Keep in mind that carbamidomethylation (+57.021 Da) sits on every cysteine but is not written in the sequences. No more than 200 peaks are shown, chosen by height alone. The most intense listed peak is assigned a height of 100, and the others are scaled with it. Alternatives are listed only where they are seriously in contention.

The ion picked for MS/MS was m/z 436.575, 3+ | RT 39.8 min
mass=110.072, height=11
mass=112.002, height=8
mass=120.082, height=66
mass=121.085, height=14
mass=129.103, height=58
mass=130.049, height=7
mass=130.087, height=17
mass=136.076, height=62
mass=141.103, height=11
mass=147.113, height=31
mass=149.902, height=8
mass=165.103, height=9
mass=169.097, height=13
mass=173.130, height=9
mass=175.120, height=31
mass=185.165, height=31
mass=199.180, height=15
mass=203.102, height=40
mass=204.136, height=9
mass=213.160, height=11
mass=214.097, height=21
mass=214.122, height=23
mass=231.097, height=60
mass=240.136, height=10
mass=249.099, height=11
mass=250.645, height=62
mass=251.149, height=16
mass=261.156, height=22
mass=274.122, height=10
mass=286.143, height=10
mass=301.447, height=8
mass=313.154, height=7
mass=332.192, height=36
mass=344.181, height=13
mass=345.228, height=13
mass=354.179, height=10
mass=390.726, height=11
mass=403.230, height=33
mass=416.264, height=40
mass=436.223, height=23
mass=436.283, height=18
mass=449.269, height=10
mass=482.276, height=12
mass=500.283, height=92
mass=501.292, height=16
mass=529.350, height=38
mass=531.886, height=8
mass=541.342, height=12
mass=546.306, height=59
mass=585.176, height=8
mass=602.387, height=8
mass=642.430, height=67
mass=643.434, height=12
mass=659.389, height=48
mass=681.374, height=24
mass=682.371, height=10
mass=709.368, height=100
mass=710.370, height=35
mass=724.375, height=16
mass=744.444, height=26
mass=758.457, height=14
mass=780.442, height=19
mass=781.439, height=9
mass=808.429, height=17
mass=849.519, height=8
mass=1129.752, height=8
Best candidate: FRIEYVPAAGGK
Assignment confidence: 99%
PTMs: none
Chemical formula: C61H94N16O16
Bonds covered: 8 of 11
Organism: Danio rerio
Observed mass: 1306.703 Da
Matched peaks: 120.082 = imm. F, 121.085 = imm. F isotope, 129.103 = y1-H2O, 130.087 = y1-NH3, 136.076 = imm. Y, 141.103 = internal-PA-CO, 147.113 = y1, 169.097 = internal-PA, 204.136 = y2, 240.136 = internal-PAA, 250.645 = y6++, 251.149 = y6++ isotope, 261.156 = y3, 332.192 = y4, 354.179 = internal-PAAGG, 403.230 = y5, 500.283 = y6, 501.292 = y6 isotope, 546.306 = b4, 681.374 = a5, 682.371 = a5 isotope, 709.368 = b5, 710.370 = b5 isotope, 780.442 = a6, 781.439 = a6 isotope, 808.429 = b6

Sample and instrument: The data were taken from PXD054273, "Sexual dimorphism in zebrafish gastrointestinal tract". Sampled organism(s): Danio rerio. Label-free proteomics of the zebrafish gastrointestinal tract to identify proteins underlying sexual dimorphism in digestion, absorption and drug metabolism. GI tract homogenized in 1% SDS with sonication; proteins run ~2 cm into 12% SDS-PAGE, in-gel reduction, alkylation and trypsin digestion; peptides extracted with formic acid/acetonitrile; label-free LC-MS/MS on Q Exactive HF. Sample conditions: material: gastrointestinal tract. Peptides were generated by digestion with trypsin. Spectra from Q Exactive HF, fragmentation method HCD.